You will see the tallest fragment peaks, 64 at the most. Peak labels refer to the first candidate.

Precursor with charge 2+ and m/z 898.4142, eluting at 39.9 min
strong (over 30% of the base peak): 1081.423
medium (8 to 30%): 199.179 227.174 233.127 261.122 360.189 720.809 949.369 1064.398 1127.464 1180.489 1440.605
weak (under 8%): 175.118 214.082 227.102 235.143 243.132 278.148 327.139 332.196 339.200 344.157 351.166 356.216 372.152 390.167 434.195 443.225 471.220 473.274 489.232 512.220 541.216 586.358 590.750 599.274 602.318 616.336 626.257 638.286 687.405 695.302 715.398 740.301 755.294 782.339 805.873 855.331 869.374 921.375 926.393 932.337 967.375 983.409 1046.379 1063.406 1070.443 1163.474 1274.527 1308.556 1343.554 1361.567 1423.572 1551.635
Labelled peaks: 327.139: y3+ +GHN, 512.220: y5+ +GQ, 626.257: y6+ +N, 740.301: y7+ +N, 855.331: y8+ +D, 1081.423: y10+ +PE, 541.216: y10++, 1180.489: y11+ +V, 590.750: y11++, 1343.554: y12+ +Y, 1440.605: y13+ +P, 720.809: y13++, 227.174: b2+ +LL, 356.216: b3+ +E, 616.336: b5+ +PY, 715.398: b6+ +V, 1063.406: y10-H2O+, 1064.398: y10-NH3+, 1163.474: y11-NH3+, 1423.572: y13-NH3+, 1551.635: y14-H2O+, 199.179: a2+, 687.405: a6+, 227.102: internal EP, 233.127: internal PY-CO, 243.132: internal LE, 261.122: internal PY, 360.189: internal PYV, 372.152: internal EPY-H2O, 390.167: internal EPY, 489.232: internal EPYV
What it could be:
* LLEPYVPEDNNGQGHN [confident]
Elemental formula: C77H114N22O28 | Precursor mass error: -1.9 ppm | Bonds covered: 10 of 15 | Stretches of unproven order: P7-E8, G12-Q13, G14-N16
Another precursor seems to contribute: SSGFGSFGSGGSSGGFGSDR [z=2] - 175.118: y1+, 434.195: y4+, 638.286: y6+, 695.302: y7+, 782.339: y8+, 869.374: y9+, 926.393: y10+, 983.409: y11+, 1070.443: y12+, 1127.464: y13+, 1274.527: y14+, 1361.567: y15+

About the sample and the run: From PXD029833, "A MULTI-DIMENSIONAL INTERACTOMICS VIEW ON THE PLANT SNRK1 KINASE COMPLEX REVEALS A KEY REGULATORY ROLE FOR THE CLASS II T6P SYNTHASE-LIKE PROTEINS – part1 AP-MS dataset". The analysed material came from Arabidopsis thaliana. Proteins were subjected to digestion with trypsin.